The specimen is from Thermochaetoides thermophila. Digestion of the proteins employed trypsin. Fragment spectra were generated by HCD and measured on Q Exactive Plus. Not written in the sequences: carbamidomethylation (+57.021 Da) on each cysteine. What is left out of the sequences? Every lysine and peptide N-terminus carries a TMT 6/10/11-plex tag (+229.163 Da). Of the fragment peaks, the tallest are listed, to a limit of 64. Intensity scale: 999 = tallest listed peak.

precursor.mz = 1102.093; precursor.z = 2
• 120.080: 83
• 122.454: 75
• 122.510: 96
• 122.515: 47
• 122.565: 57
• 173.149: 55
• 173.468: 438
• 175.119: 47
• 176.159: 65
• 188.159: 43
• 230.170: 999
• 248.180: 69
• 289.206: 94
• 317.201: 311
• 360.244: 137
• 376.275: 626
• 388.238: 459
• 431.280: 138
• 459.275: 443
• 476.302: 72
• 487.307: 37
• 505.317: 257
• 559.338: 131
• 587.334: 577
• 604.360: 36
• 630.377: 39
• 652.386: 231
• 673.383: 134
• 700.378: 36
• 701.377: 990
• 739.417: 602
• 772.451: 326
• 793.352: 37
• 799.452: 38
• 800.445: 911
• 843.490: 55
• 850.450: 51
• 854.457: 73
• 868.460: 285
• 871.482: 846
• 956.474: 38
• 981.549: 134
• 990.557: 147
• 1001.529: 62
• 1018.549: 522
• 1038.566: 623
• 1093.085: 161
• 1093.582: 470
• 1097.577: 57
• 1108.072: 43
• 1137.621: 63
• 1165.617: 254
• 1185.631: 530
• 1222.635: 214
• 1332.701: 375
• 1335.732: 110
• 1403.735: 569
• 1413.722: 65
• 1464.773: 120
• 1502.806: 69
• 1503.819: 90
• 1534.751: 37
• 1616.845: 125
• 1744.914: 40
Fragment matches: 230.170 is tag ion, 701.377 is b5, 800.445 is b6, 871.482 is b7, 376.275 is y1, 1038.566 is y7, 739.417 is y4, 587.334 is b4, 1403.735 is y10, 1185.631 is y8, 1018.549 is b8, 1093.582 is p-NH3^2, 388.238 is b2, 459.275 is b3, 1332.701 is y9, 772.451 is a6, 317.201 is b1, 868.460 is y5, 505.317 is y2, 1165.617 is b9, 652.386 is y3, 1222.635 is b10, 1093.085 is p-H2O^2, 990.557 is a8, 431.280 is a3, 360.244 is a2, 981.549 is y6, 673.383 is a5, 559.338 is a4, 1616.845 is y12, 1464.773 is b12, 1335.732 is b11, 289.206 is a1, 1503.819 is y11 13C, 120.080 is imm(F), 854.457 is b7-NH3, 1502.806 is y11, 1137.621 is a9, 1001.529 is b8-NH3, 843.490 is a7, 850.450 is y5-H2O, 1744.914 is y13, 487.307 is y2-H2O
Interpretation: SAAQNVAFFGLESFEK
Confidence: confident
Chemical formula: C96[13C]8H157N21[15N]2O29 | Share of listed intensity explained: 90% | Source protein: D-2-hydroxyglutarate dehydrogenase, mitochondrial (CTHT_0069840, G0SHF5) | Species: Chaetomium thermophilum | Precursor neutral mass: 2202.171 Da | Residues the ladder does not order: none